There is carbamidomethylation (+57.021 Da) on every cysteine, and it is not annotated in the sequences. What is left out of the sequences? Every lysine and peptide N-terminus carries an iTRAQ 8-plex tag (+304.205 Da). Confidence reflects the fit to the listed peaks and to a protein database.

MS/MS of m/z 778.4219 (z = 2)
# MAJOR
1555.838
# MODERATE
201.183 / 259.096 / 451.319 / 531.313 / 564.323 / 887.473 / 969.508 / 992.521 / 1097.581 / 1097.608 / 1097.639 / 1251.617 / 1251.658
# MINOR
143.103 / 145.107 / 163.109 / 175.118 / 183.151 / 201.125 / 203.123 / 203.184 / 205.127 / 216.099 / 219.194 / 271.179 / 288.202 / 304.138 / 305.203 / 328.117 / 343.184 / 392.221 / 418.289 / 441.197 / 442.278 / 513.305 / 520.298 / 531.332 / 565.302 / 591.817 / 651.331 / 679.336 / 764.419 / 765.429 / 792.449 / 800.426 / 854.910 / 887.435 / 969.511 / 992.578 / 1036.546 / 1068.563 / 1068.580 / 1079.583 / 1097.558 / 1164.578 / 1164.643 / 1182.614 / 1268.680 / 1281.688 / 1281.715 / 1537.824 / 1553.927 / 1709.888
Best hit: SQMLLDFELR
Reliability: high
Modified residues: only the fixed ones; Error: -5.8 ppm; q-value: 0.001; Observed mass: 1554.829 Da
Explained peaks: {"y1 +R": 175.12, "y2 +L": 288.20, "y4 +FE": 564.32, "y5 +D": 679.34, "y8 +MLL": 1036.55, "y9 +Q": 1164.58, "b2 +SQ": 520.30, "b3 +M": 651.33, "b4 +L": 764.42, "b6 +LD": 992.52, "y2-NH3": 271.18, "b8-NH3": 1251.62, "precursor": 1555.84}

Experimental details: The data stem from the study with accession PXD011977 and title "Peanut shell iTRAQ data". The sample was obtained from Arachis hypogaea. The sample: run type: fraction series; material: shell; extract: high-pH reversed-phase peptide fraction; itraq channels: mixed treatment conditions. The proteins had been digested by trypsin. The mass spectrometer used for acquisition was TripleTOF 5600.